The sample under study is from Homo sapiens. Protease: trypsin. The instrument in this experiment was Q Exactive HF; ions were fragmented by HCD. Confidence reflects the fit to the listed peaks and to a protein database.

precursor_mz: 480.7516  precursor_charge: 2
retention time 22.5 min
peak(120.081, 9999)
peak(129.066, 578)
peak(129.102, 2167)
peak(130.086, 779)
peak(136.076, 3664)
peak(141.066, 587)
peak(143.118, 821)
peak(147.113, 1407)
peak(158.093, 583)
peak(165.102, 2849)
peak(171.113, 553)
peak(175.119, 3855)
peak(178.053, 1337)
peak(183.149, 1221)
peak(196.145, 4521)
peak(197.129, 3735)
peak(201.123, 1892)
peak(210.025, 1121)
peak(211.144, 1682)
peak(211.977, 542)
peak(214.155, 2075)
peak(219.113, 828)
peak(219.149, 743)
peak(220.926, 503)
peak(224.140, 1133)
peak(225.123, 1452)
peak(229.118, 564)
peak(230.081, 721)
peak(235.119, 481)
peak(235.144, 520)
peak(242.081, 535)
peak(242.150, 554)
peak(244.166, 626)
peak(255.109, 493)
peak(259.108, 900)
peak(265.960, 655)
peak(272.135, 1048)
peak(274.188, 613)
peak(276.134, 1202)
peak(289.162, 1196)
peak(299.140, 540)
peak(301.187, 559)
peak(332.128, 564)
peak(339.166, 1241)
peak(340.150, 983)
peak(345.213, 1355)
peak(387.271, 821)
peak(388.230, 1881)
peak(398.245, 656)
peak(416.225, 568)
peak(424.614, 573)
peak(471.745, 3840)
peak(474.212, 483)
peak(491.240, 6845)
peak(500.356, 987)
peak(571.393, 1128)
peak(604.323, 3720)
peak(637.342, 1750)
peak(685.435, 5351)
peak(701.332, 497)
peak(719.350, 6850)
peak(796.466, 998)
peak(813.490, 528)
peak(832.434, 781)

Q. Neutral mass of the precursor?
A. 959.489 Da, obtained as 2 × (m/z − 1.00728).

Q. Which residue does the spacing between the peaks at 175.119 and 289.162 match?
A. Here the gap is 114.043, a match for asparagine (N) with its residue mass of 114.043.

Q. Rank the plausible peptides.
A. QLDLCVNR [near certain, 99%]

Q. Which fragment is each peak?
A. y1 = 175.119, y2 = 289.162, y3 = 388.230, y4 = 491.240, y5 = 604.323, y6 = 719.350, y7 = 832.434, b2 = 242.150, y1-NH3 = 158.093, y2-NH3 = 272.135, y4-NH3 = 474.212, b2-H2O = 224.140, b2-NH3 = 225.123, b3-H2O = 339.166, b3-NH3 = 340.150, a2 = 214.155, prec-H2O++ = 471.745, int(DLC) = 332.128

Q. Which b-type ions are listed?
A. b2.

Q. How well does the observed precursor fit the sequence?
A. Error in ppm: +2.9 (calculated m/z 480.7502).